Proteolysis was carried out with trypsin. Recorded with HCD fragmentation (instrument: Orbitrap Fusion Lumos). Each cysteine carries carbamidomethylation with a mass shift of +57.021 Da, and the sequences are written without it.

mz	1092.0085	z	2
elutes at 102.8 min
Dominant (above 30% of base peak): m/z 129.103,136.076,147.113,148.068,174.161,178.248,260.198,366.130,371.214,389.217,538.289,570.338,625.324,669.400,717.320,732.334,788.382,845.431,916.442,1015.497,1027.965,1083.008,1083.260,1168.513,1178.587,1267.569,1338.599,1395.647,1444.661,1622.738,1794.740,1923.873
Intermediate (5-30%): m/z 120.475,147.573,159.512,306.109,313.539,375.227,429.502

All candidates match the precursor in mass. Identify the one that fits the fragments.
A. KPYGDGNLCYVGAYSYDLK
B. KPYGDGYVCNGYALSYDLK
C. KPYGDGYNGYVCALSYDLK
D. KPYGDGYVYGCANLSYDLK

A: KPYGDGNLCYVGAYSYDLK.

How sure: 99%
Annotation: 129.10 y1-H2O | 136.08 Y immonium | 147.11 y1 | 260.20 y2 | 366.13 internal SYD | 371.21 b3-H2O | 375.23 y3 | 389.22 b3 | 538.29 y4 | 625.32 y5 | 732.33 b7 | 788.38 y6 | 845.43 b8 | 916.44 y8 | 1015.50 y9 | 1027.97 y18^2 | 1083.01 p-H2O^2 | 1168.51 b10 | 1178.59 y10 | 1267.57 b11 | 1338.60 y11 | 1395.65 b13 | 1622.74 y14